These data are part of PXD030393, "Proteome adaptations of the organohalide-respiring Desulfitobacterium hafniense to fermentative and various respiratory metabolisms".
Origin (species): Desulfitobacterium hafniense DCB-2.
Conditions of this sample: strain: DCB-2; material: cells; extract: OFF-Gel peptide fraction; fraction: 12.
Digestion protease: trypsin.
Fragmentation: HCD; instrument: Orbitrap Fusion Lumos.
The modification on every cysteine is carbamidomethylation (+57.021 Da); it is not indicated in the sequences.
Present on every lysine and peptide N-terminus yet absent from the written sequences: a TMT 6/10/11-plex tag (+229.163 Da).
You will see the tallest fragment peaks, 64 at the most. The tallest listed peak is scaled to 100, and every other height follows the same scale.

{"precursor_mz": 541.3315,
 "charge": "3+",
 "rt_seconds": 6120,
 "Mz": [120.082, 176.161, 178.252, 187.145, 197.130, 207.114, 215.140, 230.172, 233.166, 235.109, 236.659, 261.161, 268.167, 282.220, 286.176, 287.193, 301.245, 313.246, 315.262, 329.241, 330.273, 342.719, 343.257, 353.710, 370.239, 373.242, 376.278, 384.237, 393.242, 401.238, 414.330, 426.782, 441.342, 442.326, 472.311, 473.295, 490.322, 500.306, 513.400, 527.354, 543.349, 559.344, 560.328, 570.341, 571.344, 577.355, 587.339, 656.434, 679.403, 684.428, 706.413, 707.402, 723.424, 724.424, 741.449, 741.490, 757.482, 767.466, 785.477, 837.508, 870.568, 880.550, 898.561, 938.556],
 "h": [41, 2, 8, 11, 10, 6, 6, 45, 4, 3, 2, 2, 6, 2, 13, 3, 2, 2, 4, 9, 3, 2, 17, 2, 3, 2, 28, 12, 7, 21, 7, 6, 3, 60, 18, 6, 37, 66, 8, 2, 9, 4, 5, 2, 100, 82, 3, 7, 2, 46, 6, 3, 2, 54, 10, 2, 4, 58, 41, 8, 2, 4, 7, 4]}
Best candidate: GNVALTLFSNK
P(correct): 99%
PTMs: only the fixed ones | Mass error: +7.5 ppm | Bonds covered: 10 of 10 | From protein: Type I restriction enzyme endonuclease subunit (Dhaf_3955, B8FSI0) | Location: 100-110 | Species: Desulfitobacterium hafniense | Observed mass: 1620.973 Da
Fragment ions:
immonium F	120.082
int(LT-CO)	187.145
int(LT-H2O)	197.130
int(FS-CO)	207.114
int(LT)	215.140
whole tag	230.172
int(LF-CO)	233.166
int(FS)	235.109
int(LF)	261.161
int(ALT-H2O)	268.167
int(ALT)	286.176
b1	287.193
y4-H2O^2	353.710
a2	373.242
y1	376.278
b2	401.238
a3	472.311
y2-NH3	473.295
y2	490.322
b3	500.306
a4	543.349
y3-H2O	559.344
y3-NH3	560.328
b4	571.344
y3	577.355
a5	656.434
b5	684.428
y4-H2O	706.413
y4-NH3	707.402
y4	724.424
a6	757.482
b6-H2O	767.466
b6	785.477
y5	837.508
a7	870.568
b7-H2O	880.550
b7	898.561
y6	938.556